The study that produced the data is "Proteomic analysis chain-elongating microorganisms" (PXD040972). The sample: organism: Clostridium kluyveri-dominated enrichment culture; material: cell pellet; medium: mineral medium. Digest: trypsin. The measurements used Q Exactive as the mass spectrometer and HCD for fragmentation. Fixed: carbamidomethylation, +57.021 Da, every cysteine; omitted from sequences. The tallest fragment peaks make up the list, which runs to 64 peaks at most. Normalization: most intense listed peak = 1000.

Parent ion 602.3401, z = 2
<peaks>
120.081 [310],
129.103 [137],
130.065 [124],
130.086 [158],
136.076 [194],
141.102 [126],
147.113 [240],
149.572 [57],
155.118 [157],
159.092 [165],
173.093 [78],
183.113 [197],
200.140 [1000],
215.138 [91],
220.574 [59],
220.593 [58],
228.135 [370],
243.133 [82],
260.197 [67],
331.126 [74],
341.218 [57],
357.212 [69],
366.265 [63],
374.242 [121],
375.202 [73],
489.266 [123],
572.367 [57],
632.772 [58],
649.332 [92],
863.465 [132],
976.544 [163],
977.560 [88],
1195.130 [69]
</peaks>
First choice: NILNFIDNLK (confidence 0.99)
Mods: none
Elemental formula: C55H90N14O16
Theoretical neutral mass: 1202.6659 Da
Mass error: -0.2 ppm
Share of listed intensity explained: 62%
Cleavages seen: 6 of 9
Neutral mass: 1202.666 Da
Residues whose order the peaks leave open: N1-I2, N4-I6
Assignments:
<peaks>
120.081 [310] <F immonium>,
129.103 [137] <y1-H2O>,
130.065 [124] <unassigned>,
130.086 [158] <y1-NH3>,
136.076 [194] <unassigned>,
141.102 [126] <unassigned>,
147.113 [240] <y1>,
149.572 [57] <unassigned>,
155.118 [157] <unassigned>,
159.092 [165] <unassigned>,
173.093 [78] <unassigned>,
183.113 [197] <unassigned>,
200.140 [1000] <a2>,
215.138 [91] <unassigned>,
220.574 [59] <unassigned>,
220.593 [58] <unassigned>,
228.135 [370] <b2>,
243.133 [82] <unassigned>,
260.197 [67] <y2>,
331.126 [74] <unassigned>,
341.218 [57] <b3>,
357.212 [69] <y3-NH3>,
366.265 [63] <unassigned>,
374.242 [121] <y3>,
375.202 [73] <LNF internal>,
489.266 [123] <y4>,
572.367 [57] <unassigned>,
632.772 [58] <unassigned>,
649.332 [92] <unassigned>,
863.465 [132] <y7>,
976.544 [163] <y8>,
977.560 [88] <unassigned>,
1195.130 [69] <unassigned>
</peaks>